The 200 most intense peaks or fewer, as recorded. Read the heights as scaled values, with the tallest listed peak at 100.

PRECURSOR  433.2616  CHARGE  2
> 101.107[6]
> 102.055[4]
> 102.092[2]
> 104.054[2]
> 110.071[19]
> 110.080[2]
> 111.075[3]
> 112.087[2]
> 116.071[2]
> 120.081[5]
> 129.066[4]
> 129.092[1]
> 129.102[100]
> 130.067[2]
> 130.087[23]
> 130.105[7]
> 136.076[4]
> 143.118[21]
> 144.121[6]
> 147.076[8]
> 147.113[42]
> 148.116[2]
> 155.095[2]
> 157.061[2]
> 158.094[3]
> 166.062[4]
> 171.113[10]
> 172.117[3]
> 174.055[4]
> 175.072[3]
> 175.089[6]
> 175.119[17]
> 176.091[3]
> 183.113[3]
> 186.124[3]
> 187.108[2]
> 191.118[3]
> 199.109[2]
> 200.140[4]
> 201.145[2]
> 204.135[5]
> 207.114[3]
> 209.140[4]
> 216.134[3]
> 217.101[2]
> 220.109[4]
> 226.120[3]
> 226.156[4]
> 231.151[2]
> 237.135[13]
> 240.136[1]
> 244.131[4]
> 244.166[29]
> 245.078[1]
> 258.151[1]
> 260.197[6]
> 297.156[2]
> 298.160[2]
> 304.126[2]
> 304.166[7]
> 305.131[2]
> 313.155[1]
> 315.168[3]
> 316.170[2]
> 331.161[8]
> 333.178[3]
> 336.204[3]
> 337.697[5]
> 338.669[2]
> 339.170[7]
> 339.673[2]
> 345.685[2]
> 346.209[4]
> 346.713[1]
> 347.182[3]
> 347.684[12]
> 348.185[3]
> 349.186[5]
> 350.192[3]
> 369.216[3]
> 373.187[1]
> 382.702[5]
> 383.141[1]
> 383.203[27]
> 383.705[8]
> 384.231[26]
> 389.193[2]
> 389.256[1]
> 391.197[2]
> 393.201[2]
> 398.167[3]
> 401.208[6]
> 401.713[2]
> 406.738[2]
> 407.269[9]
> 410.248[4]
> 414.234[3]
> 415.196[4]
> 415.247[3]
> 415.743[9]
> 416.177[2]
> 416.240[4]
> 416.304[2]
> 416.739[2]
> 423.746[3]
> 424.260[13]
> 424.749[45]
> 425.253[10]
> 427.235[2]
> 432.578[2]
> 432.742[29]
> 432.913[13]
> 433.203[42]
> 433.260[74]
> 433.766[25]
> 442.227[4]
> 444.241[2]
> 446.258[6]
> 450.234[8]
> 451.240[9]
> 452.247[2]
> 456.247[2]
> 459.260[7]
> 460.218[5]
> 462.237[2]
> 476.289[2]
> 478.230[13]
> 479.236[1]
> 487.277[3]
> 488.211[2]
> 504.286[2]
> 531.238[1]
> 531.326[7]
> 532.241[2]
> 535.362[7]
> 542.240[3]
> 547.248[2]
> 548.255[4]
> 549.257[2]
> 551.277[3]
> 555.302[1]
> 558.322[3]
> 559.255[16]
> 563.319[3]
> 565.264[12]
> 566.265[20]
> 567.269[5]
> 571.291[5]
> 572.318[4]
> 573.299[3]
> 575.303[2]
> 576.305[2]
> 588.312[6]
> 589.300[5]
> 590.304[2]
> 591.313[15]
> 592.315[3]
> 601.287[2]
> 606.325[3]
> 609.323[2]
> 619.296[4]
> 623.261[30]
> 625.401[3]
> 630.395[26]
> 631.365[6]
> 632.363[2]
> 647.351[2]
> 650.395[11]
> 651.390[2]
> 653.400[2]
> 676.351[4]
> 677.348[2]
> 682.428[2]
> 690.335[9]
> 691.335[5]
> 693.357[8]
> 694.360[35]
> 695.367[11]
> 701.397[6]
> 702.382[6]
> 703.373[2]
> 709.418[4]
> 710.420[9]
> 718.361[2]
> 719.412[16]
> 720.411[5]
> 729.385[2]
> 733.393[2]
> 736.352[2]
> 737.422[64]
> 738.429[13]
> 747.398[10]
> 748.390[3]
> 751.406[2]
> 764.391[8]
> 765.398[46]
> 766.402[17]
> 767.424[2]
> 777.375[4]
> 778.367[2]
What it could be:
1. KSDKFLK 0.99
Share of listed intensity explained: 36%
Backbone bonds with an ion: 6 of 6
From protein: UvrABC system protein A (uvrA, Q6LZA0)
Protein's organism: Methanococcus maripaludis
Precursor neutral mass: 864.509 Da
Order not shown by the fragments: none
Ions assigned:
101.107: a(1)+
120.081: imm F
129.102: y(1)-H2O+
130.087: y(1)-NH3+
130.105: y(1)-H2O+ 13C
147.113: y(1)+
148.116: y(1)+ 13C
199.109: b(2)-NH3+
216.134: b(2)+
260.197: y(2)+
313.155: b(3)-H2O+
331.161: b(3)+
369.216: y(6)++
389.256: y(3)-H2O+
391.197: internal-DKF
407.269: y(3)+
424.260: parent-H2O++
424.749: parent-NH3++
425.253: parent-NH3++ 13C
433.260: parent++
442.227: b(4)-NH3+
459.260: b(4)+
478.230: internal-SDKF
479.236: internal-SDKF 13C
504.286: internal-DKFL
535.362: y(4)+
588.312: b(5)-H2O+
589.300: b(5)-NH3+
590.304: b(5)-NH3+ 13C
606.325: b(5)+
650.395: y(5)+
701.397: b(6)-H2O+
702.382: b(6)-NH3+
719.412: b(6)+
720.411: b(6)+ 13C
737.422: y(6)+
738.429: y(6)+ 13C

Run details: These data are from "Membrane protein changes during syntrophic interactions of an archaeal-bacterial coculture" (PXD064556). Species listed for the study: Nitratidesulfovibrio vulgaris str. Hildenborough and Methanococcus maripaludis S2. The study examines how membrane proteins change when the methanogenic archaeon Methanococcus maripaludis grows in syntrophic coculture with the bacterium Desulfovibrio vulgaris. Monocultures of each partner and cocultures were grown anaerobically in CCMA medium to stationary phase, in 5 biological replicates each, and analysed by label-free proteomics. Experimental condition: treatment: monoculture; material: whole cells; medium: CCMA medium, anaerobic, 37 °C; time: stationary phase. Proteins were cut into peptides with trypsin. Acquisition details: instrument Orbitrap Exploris 480, fragmentation HCD.